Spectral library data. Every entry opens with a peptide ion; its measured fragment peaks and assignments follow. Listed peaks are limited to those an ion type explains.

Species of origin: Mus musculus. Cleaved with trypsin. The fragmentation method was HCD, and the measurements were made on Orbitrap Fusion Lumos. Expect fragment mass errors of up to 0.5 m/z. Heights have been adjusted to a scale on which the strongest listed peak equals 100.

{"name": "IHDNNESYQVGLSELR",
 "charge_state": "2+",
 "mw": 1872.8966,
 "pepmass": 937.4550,
 "m_z": [175.1,251.1,288.2,366.1,551.3,674.4,675.3,773.5,881.0,929.3,1151.7,1200.7,1280.8,1281.8,1394.7,1508.9,1509.8,1623.8,1624.8],
 "intensity": [34,36,14,14,8,26,12,12,28,100,16,8,6,6,7,6,6,24,12],
 "annotation": ["y1+","b2+","y2+","b3+","b9++","y6+","y6+ iso1","y7+","y15++","prec-NH3++","y10+","b10+","y11+","y11+ iso1","y12+","y13+","y13+ iso1","y14+","y14+ iso1"]}
P(correct): 0.99